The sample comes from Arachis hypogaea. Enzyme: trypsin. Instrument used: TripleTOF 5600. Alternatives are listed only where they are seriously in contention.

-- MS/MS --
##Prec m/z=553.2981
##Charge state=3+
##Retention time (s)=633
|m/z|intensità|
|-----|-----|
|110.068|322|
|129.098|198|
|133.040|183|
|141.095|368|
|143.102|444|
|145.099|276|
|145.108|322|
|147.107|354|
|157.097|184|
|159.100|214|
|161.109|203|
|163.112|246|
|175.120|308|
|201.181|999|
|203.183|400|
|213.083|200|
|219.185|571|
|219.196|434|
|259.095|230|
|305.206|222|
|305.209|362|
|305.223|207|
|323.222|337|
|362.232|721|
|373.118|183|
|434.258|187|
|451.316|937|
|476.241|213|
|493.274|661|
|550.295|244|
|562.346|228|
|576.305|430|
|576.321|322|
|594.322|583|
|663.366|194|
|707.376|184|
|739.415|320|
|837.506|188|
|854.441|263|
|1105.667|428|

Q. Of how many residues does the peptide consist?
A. Length: 9 residues.

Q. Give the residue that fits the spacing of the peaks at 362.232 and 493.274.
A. A residue mass of 131.040, that of methionine (M), matches the observed gap of 131.042.

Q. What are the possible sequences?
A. (+304.21)-GMTIPDC(+57.02)QK(+304.21), firm

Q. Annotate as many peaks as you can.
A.
362.232	b1
373.118	PDC(+57.02) internal
451.316	y1
476.241	y5 2+
493.274	b2
562.346	y2-NH3
576.305	b3-H2O
594.322	b3
739.415	y3
854.441	y4